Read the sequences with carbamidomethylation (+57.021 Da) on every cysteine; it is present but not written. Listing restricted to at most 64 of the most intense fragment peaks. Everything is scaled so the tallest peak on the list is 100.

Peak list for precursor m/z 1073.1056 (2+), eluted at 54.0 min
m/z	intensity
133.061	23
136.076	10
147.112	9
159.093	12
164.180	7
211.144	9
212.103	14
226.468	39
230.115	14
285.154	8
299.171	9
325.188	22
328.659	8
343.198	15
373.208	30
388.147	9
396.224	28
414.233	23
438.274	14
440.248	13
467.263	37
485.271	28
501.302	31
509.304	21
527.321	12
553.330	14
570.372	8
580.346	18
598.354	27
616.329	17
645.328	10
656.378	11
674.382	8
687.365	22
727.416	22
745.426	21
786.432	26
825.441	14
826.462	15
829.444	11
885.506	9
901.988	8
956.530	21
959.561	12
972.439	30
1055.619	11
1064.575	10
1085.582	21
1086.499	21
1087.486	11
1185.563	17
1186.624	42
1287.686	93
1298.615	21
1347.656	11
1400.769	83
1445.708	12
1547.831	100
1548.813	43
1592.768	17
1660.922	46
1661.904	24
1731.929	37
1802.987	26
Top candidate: AASIAALFLTTEAVVADKPEK
Assignment confidence: 90%
Lower-ranked matches: none
Elemental formula: C97H161N23O31; Bonds covered: 17 of 20; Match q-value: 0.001; Neutral mass: 2144.197 Da; Peptide ends: one end was not made by the enzyme
Peak annotations: 147.11 y1; 373.21 y3; 501.30 y4; 616.33 y5; 687.37 y6; 786.43 y7; 885.51 y8; 956.53 y9; 1085.58 y10; 1186.62 y11; 1287.69 y12; 1400.77 y13; 1547.83 y14; 1660.92 y15; 1731.93 y16; 1802.99 y17; 901.99 y17++; 230.12 b3; 343.20 b4; 414.23 b5; 485.27 b6; 598.35 b7; 745.43 b8; 959.56 b10; 212.10 b3-H2O; 325.19 b4-H2O; 396.22 b5-H2O; 467.26 b6-H2O; 580.35 b7-H2O; 727.42 b8-H2O; 1064.58 precursor-NH3++

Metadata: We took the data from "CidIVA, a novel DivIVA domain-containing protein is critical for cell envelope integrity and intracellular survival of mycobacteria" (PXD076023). The sample: organism: Mycobacterium smegmatis; material: cell lysate immunoprecipitate; treatment: anti-FLAG pull-down; time: 12 h growth. enzyme=trypsin. Recorded with HCD fragmentation (instrument: orbitrap).